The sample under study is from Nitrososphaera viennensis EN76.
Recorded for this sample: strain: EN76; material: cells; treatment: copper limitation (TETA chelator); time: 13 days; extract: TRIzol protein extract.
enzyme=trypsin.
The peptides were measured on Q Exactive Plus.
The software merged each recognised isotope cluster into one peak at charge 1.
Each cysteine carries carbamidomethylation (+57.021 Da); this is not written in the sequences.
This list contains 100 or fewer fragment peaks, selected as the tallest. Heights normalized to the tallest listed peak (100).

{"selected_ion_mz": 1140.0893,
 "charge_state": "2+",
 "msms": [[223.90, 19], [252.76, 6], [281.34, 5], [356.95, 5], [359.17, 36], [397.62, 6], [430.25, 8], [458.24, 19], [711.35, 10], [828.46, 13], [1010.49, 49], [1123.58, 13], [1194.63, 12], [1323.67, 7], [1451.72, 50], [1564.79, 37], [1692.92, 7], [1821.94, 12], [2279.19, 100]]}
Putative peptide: MINVEKIQEAIGELSNTAYR (confidence 0.99)
Calculated monoisotopic mass: 2278.1627 Da | Precursor error: +0.6 ppm | Bond coverage: 10 of 19 | Protein: Archaeal A1A0-type ATP synthase, subunit C (atpC, A0A060HTY0) | Taxon: Nitrososphaera viennensis | Precursor neutral mass: 2278.164 Da
Fragment annotation: precursor = 2279.19 | y(13) = 1451.72 | y(9) = 1010.49 | y(14) = 1564.79 | b(3) = 359.17 | b(4) = 458.24 | y(10) = 1123.58 | b(7) = 828.46 | y(11) = 1194.63 | y(16) = 1821.94 | y(6) = 711.35 | a(4) = 430.25 | y(15) = 1692.92 | y(12) = 1323.67